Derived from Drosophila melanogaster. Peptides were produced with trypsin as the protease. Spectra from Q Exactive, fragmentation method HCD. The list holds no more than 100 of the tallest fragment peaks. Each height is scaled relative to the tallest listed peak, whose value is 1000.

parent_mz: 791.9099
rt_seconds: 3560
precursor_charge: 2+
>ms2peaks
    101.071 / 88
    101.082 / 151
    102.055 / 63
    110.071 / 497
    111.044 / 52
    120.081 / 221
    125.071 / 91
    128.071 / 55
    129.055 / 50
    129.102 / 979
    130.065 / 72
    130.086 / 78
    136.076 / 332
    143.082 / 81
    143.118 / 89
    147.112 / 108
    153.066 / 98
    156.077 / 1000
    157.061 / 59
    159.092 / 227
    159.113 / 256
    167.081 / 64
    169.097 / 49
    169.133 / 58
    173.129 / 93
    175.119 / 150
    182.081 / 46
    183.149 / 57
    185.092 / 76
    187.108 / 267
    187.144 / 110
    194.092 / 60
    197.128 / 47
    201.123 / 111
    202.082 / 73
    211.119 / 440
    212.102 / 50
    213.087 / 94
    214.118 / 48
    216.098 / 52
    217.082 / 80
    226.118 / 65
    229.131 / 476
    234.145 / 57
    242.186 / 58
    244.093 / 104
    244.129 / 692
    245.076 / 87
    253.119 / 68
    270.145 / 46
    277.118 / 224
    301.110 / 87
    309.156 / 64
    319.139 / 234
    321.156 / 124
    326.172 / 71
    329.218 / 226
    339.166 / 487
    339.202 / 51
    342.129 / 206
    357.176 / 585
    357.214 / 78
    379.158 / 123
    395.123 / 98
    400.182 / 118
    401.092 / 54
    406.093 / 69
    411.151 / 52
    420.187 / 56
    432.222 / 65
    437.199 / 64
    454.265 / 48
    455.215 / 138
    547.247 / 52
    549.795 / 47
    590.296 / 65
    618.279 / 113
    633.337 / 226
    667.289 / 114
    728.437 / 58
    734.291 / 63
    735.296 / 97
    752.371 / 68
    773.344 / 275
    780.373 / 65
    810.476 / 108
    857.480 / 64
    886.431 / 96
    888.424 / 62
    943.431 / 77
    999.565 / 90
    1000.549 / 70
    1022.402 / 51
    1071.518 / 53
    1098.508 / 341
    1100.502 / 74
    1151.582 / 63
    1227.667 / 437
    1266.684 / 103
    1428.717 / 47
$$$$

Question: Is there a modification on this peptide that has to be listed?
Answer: No reportable modification.

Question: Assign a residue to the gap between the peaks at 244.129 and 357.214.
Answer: Between the peaks lies a gap of 113.085, matching leucine or isoleucine (L/I), for which the residue mass is 113.084.

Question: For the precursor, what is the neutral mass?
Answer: A neutral mass of 1581.805 Da follows from (m/z − 1.00728) × 2.

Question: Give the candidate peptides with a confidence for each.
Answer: SVGLKPDIPEDLYH
Assignment confidence: very high

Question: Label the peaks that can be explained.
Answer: 102.055 is imm(E) | 110.071 is imm(H) | 136.076 is imm(Y) | 156.077 is y1 | 159.113 is a2 | 169.097 is b2-H2O | 187.108 is b2 | 226.118 is b3-H2O | 244.129 is b3 | 319.139 is y2 | 326.172 is int. PDI | 329.218 is a4 | 339.202 is b4-H2O | 342.129 is int. PED | 357.214 is b4 | 432.222 is y3 | 454.265 is b9++ | 455.215 is int. DIPE | 547.247 is y4 | 618.279 is int. PEDLY | 667.289 is int. PDIPED | 773.344 is y6 | 810.476 is b8 | 886.431 is y7 | 1098.508 is y9 | 1151.582 is b11

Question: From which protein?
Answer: Small ribosomal subunit protein uS15 (RpS13, Q03334), residues 77 to 90.